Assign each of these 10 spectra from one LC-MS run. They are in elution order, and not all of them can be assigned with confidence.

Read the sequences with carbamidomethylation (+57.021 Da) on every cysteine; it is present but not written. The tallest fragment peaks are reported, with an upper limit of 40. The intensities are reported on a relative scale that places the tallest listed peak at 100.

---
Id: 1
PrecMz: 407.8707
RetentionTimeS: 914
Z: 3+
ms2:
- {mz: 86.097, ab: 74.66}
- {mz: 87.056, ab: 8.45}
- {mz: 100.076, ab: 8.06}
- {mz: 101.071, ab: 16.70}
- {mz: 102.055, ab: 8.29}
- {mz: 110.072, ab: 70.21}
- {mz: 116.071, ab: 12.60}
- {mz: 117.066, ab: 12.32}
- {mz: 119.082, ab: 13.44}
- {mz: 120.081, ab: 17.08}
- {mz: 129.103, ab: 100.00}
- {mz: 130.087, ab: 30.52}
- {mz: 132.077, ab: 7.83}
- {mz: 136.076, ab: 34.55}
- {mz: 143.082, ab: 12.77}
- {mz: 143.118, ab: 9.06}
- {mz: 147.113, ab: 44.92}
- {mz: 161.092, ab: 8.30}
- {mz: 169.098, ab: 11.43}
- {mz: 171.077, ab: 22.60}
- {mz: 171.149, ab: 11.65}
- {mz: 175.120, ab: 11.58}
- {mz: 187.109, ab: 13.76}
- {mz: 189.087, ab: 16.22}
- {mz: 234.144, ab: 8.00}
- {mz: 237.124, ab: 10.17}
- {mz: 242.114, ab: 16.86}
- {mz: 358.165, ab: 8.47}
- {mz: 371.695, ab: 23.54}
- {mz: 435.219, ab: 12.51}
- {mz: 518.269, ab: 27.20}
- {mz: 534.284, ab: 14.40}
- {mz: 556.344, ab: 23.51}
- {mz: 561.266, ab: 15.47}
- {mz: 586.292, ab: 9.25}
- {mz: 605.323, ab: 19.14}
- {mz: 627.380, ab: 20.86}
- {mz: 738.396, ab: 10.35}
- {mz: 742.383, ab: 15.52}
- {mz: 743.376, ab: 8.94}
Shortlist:
#1 VDTYHAVNSSK selected as M+1 (99%)
Formula: C52H81N15O19
Cleavages seen: 8 of 10
Measured neutral mass: 1220.590 Da (M+1 peak)
Labelled peaks: N immonium = 87.056 | H immonium = 110.072 | y1-H2O = 129.103 | y1-NH3 = 130.087 | Y immonium = 136.076 | y1 = 147.113 | y3++ = 161.092 | a2 = 187.109 | y2 = 234.144 | y7++ = 371.695 | y4 = 435.219 | y5 = 534.284 | y10++ = 561.266 | y6 = 605.323 | y7 = 742.383

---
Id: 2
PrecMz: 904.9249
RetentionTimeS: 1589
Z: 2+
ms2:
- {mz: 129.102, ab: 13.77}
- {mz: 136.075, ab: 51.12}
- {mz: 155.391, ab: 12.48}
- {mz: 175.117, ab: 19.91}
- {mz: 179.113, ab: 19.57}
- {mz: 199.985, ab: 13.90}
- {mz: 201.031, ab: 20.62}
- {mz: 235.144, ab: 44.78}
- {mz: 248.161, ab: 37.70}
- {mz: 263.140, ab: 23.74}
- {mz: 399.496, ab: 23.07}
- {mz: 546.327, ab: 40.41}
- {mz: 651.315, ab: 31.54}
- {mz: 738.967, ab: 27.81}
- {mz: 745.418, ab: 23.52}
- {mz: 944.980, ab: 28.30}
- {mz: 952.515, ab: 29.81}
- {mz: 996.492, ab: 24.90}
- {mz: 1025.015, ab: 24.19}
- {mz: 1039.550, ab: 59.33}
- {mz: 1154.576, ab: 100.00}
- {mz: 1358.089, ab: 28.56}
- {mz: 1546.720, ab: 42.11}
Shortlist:
#1 VYSGTM[Oxidation]N[Deamidated]SGSYVLNATK (90%)
Formula: C77H121N19O29S
Cleavages seen: 7 of 16
Measured neutral mass: 1807.835 Da
Labelled peaks: y1-H2O = 129.102 | Y immonium = 136.075 | a2 = 235.144 | y2 = 248.161 | b2 = 263.140 | y5 = 546.327 | y12++ = 651.315 | y9 = 952.515 | y10 = 1039.550 | y11 = 1154.576 | y15 = 1546.720

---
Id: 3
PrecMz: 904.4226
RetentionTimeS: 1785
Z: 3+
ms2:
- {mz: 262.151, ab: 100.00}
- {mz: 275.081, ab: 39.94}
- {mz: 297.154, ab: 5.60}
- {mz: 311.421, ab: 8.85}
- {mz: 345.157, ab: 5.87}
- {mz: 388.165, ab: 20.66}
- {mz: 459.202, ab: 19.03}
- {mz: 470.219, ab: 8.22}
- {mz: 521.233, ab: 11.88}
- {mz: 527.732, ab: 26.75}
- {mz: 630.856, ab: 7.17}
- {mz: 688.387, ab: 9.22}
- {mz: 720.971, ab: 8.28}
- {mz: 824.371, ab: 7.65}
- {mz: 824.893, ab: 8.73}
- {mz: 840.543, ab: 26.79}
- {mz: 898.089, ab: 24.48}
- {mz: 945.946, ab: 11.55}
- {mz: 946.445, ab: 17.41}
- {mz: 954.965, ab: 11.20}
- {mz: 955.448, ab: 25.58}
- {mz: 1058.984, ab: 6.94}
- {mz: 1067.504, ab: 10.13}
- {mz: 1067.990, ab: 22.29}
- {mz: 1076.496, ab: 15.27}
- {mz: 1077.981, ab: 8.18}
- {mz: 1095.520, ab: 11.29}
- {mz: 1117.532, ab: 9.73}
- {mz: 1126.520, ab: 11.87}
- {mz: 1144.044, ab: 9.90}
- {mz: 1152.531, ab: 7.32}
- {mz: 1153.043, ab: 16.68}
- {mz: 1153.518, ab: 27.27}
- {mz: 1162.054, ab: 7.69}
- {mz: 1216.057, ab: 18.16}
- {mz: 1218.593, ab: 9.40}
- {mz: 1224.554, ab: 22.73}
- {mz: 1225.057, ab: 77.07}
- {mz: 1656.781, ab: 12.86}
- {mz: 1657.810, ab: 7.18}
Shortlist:
#1 NCLAVGADHAYLVRDDRFDGSDSR selected as M+2 (90%)
Formula: C112H173N37O40S
Cleavages seen: 8 of 23
Measured neutral mass: 2710.246 Da (M+2 peak)
Labelled peaks: y2 = 262.151 | b2 = 275.081 | internal-CLA = 345.157 | b3 = 388.165 | b4 = 459.202 | y8++ = 470.219 | y5 = 521.233 | y9++ = 527.732 | y16-H2O++ = 945.946 | y16-NH3++ = 946.445 | b17-NH3++ = 955.448 | y19-NH3++ = 1067.990 | y19++ = 1076.496 | y21-NH3++ = 1153.043 | b22++ = 1224.554 | b22++ iso1 = 1225.057

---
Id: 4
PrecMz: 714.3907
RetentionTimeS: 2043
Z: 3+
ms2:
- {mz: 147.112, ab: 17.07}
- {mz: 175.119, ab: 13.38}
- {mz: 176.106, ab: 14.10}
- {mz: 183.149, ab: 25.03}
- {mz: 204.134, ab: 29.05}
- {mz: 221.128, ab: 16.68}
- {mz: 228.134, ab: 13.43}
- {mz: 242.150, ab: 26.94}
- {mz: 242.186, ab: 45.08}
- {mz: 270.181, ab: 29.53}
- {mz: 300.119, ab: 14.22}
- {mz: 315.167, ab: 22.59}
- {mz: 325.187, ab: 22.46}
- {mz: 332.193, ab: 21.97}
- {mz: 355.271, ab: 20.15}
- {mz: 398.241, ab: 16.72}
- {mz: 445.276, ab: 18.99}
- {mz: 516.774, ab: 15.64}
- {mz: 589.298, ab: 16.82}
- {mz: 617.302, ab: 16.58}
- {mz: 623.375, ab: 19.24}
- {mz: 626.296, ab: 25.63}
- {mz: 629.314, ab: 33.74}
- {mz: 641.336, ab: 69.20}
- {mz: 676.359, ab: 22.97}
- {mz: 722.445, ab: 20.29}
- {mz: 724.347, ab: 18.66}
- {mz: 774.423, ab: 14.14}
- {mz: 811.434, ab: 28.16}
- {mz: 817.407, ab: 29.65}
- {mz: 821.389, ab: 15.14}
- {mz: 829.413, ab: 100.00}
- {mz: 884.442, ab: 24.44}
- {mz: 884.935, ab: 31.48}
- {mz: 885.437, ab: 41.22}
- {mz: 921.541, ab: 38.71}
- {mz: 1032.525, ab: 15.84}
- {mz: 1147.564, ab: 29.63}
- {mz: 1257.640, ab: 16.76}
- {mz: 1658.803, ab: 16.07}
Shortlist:
#1 LKLQPINWDSKDQELQGK selected as M+1 (99%)
Formula: C95H154N26O30
Cleavages seen: 12 of 17
Measured neutral mass: 2140.150 Da (M+1 peak)
Labelled peaks: y1 = 147.112 | y2 = 204.134 | internal-IN = 228.134 | internal-LQ = 242.150 | b2 = 242.186 | y3-NH3 = 315.167 | internal-PIN = 325.187 | y3 = 332.193 | b3 = 355.271 | y4 = 445.276 | y9++ = 516.774 | internal-PINWD = 626.296 | y17+++ = 676.359 | y12++ = 724.347 | y7 = 817.407 | y14++ = 829.413 | y15-H2O++ = 884.442 | y15-NH3++ = 884.935 | y15-NH3++ iso1 = 885.437 | y9 = 1032.525 | y10 = 1147.564

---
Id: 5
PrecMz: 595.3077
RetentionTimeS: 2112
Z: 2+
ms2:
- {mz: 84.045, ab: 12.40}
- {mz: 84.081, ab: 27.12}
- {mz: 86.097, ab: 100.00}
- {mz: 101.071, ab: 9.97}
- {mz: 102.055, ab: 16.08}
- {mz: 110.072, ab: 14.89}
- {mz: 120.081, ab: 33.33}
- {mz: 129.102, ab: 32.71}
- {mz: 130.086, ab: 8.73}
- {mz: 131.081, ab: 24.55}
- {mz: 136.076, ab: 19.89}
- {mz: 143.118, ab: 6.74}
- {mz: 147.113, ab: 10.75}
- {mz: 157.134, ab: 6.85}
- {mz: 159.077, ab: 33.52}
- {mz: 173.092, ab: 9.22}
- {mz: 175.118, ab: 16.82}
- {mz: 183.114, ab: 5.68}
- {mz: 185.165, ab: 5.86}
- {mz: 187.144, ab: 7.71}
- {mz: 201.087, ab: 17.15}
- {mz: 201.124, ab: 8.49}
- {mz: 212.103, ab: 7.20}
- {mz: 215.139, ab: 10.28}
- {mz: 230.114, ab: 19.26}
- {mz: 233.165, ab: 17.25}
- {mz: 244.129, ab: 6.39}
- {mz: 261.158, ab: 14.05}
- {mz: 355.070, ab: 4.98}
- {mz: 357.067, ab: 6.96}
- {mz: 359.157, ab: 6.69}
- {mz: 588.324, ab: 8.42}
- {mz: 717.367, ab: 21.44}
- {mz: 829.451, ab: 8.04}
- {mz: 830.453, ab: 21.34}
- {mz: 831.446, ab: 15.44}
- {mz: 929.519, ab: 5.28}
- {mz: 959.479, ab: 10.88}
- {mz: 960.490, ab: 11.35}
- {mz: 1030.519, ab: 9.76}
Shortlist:
#1 SAAEIEQWVR selected as M+1 (99%)
Formula: C52H81N15O17
Cleavages seen: 6 of 9
Measured neutral mass: 1188.601 Da (M+1 peak)
Labelled peaks: E-H2O immonium = 84.045 | L/I immonium = 86.097 | Q immonium = 101.071 | E immonium = 102.055 | a2 = 131.081 | b2 = 159.077 | internal-AE-CO = 173.092 | y1 = 175.118 | internal-AE = 201.087 | b3-H2O = 212.103 | b3 = 230.114 | b4 = 359.157 | y4 = 588.324 | y5 = 717.367 | y6 = 830.453 | y7 = 959.479 | y7 iso1 = 960.490 | y8 = 1030.519

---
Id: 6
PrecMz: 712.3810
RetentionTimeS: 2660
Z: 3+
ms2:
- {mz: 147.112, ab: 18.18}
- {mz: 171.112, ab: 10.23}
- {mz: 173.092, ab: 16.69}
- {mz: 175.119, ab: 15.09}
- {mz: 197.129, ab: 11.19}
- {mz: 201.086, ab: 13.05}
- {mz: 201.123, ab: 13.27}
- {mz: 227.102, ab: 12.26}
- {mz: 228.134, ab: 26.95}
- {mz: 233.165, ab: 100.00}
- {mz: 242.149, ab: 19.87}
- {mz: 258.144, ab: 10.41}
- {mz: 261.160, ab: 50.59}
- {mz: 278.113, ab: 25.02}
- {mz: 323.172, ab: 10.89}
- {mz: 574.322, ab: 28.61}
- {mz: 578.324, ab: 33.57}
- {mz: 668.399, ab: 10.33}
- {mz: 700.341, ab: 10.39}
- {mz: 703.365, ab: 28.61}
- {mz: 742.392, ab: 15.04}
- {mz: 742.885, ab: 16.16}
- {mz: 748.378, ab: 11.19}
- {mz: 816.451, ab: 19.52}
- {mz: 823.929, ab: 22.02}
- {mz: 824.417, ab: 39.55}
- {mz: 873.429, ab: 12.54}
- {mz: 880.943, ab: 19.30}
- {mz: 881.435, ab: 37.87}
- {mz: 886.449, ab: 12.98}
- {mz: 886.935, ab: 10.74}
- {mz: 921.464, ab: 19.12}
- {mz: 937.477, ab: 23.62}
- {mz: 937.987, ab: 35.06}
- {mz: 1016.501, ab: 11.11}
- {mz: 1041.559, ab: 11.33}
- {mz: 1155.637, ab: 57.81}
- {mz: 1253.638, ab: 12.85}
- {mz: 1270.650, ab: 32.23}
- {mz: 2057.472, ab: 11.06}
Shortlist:
#1 LFLNYNVDPNKLEGIQEK selected as M+1 (95%)
Formula: C97H152N24O30
Cleavages seen: 10 of 17
Measured neutral mass: 2134.121 Da (M+1 peak)
Labelled peaks: y1 = 147.112 | internal-GI = 171.112 | internal-LN = 228.134 | a2 = 233.165 | internal-IQ = 242.149 | y2-H2O = 258.144 | b2 = 261.160 | internal-NY = 278.113 | y5 = 574.322 | y10++ = 578.324 | y6 = 703.365 | y13++ = 742.392 | b6-NH3 = 748.378 | y7 = 816.451 | y14++ = 823.929 | y15++ = 880.943 | b16-NH3++ = 921.464 | y16++ = 937.477 | y9-NH3 = 1041.559 | y10 = 1155.637 | y11-NH3 = 1253.638 | y11 = 1270.650

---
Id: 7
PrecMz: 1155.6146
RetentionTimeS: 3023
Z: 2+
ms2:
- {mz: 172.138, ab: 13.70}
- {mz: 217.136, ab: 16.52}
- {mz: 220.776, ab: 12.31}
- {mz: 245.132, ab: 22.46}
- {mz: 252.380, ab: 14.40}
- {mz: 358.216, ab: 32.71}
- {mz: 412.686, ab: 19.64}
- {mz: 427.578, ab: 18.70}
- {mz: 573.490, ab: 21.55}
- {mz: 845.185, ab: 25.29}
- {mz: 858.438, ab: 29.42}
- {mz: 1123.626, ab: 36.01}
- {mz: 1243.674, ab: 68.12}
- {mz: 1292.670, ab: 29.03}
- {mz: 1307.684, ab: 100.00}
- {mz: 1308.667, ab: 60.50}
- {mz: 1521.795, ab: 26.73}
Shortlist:
#1 MILVTTETIP[Oxidation]GKDFEALGMVK selected as M+1 (35%)
#2 MILVTTETIPGKDFEALGM[Oxidation]VK selected as M+1 (25%)
Localization is not certain.
Measured neutral mass: 2309.215 Da (M+1 peak)
Labelled peaks (top candidate): a2 = 217.136 | b2 = 245.132 | b3 = 358.216 | y12 = 1307.684 | y14 = 1521.795

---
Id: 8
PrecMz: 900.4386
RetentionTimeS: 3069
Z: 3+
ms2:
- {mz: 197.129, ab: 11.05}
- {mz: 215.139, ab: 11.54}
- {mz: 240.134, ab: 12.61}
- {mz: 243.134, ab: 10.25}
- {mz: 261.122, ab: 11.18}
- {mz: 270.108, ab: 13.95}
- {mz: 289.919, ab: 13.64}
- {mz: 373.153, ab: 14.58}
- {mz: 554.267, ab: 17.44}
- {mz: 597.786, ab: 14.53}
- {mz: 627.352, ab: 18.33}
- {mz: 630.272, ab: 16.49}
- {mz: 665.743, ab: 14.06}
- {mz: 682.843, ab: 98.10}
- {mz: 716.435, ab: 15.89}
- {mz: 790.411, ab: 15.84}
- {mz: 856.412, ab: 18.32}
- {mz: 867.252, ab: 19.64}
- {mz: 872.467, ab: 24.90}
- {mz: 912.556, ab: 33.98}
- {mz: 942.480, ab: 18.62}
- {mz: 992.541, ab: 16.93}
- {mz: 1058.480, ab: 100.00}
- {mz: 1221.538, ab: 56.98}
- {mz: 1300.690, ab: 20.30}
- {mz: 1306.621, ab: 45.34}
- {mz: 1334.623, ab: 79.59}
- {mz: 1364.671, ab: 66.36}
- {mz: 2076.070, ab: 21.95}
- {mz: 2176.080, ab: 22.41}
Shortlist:
#1 VRIEEGGDSDYLP[Oxidation]GAMIDVLEFEK selected as M+1 (55%)
#2 VRIEEGGDSDYLPGAM[Oxidation]IDVLEFEK selected as M+1 (35%)
Localization is not certain.
Measured neutral mass: 2698.294 Da (M+1 peak)
Labelled peaks (top candidate): internal-IE-CO = 215.139 | internal-IE = 243.134 | internal-P[Oxidation]GAM = 373.153 | b5 = 627.352 | y12++ = 682.843 | b8 = 856.412 | y8 = 992.541 | b10 = 1058.480 | b11 = 1221.538 | a12 = 1306.621 | b12 = 1334.623 | y12 = 1364.671

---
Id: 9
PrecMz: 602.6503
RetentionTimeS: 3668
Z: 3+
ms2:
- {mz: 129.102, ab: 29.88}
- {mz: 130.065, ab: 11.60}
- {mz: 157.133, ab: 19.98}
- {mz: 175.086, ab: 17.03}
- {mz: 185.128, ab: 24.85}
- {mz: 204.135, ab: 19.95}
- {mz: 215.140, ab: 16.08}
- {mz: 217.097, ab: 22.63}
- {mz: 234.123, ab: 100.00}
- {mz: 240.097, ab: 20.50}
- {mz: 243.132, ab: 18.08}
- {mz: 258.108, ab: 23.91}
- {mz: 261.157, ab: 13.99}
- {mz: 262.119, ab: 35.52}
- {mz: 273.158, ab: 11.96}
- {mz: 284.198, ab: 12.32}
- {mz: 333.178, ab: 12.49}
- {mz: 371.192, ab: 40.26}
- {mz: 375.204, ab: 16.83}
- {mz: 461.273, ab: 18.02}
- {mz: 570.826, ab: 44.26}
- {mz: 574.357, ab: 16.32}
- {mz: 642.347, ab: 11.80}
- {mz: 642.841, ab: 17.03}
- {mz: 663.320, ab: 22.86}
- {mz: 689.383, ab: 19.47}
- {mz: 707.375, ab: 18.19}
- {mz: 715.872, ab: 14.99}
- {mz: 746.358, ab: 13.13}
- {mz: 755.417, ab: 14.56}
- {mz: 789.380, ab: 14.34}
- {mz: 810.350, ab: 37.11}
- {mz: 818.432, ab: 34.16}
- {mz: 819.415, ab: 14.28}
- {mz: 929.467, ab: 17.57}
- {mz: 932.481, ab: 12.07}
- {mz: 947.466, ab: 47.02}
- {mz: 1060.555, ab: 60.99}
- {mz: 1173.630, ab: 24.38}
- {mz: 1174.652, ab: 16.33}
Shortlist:
#1 NFIEQIIEEDLKEGK selected as M+1 (99%)
Formula: C80H129N19O28
Cleavages seen: 11 of 14
Measured neutral mass: 1804.929 Da (M+1 peak)
Labelled peaks: y1-H2O = 129.102 | y2 = 204.135 | internal-IE-CO = 215.140 | a2 = 234.123 | internal-EQ-H2O = 240.097 | internal-IE = 243.132 | internal-EQ = 258.108 | b2 = 262.119 | y3 = 333.178 | internal-IEQ = 371.192 | b3 = 375.204 | y4 = 461.273 | y5 = 574.357 | y11-H2O++ = 642.347 | y11-NH3++ = 642.841 | y6 = 689.383 | y12++ = 715.872 | y7 = 818.432 | y8-H2O = 929.467 | y8 = 947.466 | y9 = 1060.555 | y10 = 1173.630

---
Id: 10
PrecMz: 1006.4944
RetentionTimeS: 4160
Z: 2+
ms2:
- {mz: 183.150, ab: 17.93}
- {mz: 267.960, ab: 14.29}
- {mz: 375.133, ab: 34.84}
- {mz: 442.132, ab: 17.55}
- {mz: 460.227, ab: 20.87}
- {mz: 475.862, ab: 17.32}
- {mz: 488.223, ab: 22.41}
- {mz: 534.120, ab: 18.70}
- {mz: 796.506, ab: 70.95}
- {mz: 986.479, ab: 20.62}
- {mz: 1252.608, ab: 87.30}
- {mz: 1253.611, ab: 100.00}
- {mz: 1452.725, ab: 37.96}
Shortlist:
#1 MGADIATVPYNVIEQMMK selected as M+1 (60%)
Measured neutral mass: 2010.974 Da (M+1 peak)
Labelled peaks: b4 = 375.133 | b5 = 488.223 | y10 = 1252.608 | y10 iso1 = 1253.611 | y12 = 1452.725

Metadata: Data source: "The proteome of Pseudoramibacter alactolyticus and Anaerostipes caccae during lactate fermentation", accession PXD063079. Species listed for the study: Anaerostipes caccae and Pseudoramibacter alactolyticus. Experimental condition: material: cells; time: mid-exponential phase. Enzyme used for proteolysis: trypsin. Spectra from Q Exactive, fragmentation method HCD.